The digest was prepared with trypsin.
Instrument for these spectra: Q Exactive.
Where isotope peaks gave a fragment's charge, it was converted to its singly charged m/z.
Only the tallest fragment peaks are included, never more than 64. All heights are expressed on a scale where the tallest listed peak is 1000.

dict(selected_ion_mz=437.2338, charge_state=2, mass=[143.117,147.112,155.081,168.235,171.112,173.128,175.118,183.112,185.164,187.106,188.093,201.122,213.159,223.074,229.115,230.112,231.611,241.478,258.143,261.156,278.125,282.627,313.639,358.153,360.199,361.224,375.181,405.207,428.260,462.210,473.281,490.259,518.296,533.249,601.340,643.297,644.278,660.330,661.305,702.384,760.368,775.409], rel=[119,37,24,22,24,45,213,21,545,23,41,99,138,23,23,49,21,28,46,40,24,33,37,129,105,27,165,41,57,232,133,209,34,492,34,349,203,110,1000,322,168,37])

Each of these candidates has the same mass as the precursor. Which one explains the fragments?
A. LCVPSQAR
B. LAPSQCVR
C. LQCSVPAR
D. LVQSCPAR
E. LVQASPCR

E fits best.

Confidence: very strong, 99%
Explained peaks: {"y1": 175.118, "y2": 278.125, "y3": 375.181, "y4": 462.210, "y4²⁺": 231.611, "y5": 533.249, "y6": 661.305, "y7": 760.368, "b2": 213.159, "y3-NH3": 358.153, "y6-H2O": 643.297, "y6-NH3": 644.278, "a2": 185.164}